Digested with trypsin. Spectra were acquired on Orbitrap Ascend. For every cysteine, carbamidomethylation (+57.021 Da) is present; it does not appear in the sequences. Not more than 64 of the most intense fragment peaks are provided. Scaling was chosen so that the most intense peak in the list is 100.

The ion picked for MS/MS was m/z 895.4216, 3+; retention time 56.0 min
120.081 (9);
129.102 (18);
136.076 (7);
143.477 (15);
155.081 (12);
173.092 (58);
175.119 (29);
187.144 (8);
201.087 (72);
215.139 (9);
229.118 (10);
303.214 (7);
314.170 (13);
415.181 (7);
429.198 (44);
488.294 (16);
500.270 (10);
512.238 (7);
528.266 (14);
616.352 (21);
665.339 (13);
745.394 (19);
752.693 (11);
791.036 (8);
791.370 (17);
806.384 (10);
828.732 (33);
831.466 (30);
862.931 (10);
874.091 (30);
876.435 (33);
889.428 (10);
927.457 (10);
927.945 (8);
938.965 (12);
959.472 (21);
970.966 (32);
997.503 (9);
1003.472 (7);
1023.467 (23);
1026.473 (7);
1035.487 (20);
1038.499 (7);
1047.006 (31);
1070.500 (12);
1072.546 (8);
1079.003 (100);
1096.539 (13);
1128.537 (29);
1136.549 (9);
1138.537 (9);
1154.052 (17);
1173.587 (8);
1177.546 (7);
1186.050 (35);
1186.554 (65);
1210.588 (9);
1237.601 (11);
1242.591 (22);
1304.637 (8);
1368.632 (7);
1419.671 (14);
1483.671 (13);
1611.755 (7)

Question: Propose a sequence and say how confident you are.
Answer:
- AELDVSESELKDMTIM[Oxidation]MEQGQKR: 95%

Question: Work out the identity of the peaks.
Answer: y1 = 175.119 | y2 = 303.214 | y4 = 488.294 | y5 = 616.352 | y6 = 745.394 | y7 = 876.435 | y8 = 1023.467 | y8^2 = 512.238 | y9 = 1136.549 | y10 = 1237.601 | y11 = 1368.632 | y12 = 1483.671 | y13 = 1611.755 | y13^2 = 806.384 | y14^2 = 862.931 | y15^2 = 927.457 | y16^2 = 970.966 | y17^2 = 1035.487 | y18^2 = 1079.003 | y19^2 = 1128.537 | y20^2 = 1186.050 | y20^3 = 791.036 | y21^2 = 1242.591 | y21^3 = 828.732 | b2 = 201.087 | b3 = 314.170 | b4 = 429.198 | b5 = 528.266 | y8-CH4SO = 959.472 | y11-CH4SO = 1304.637 | y12-CH4SO = 1419.671 | y16-CH4SO^2 = 938.965 | y17-H2O^2 = 1026.473 | y18-CH4SO^2 = 1047.006 | y19-CH4SO^2 = 1096.539 | y20-CH4SO^2 = 1154.052 | y20-NH3^2 = 1177.546 | y21-CH4SO^2 = 1210.588 | a2 = 173.092 | a5 = 500.270 | parent-CH4SO^3 = 874.091 | parent-H2O^3 = 889.428 | int(TI-CO) = 187.144 | int(TI) = 215.139 | int(LD) = 229.118 | y20^3 iso1 = 791.370 | y20^2 iso1 = 1186.554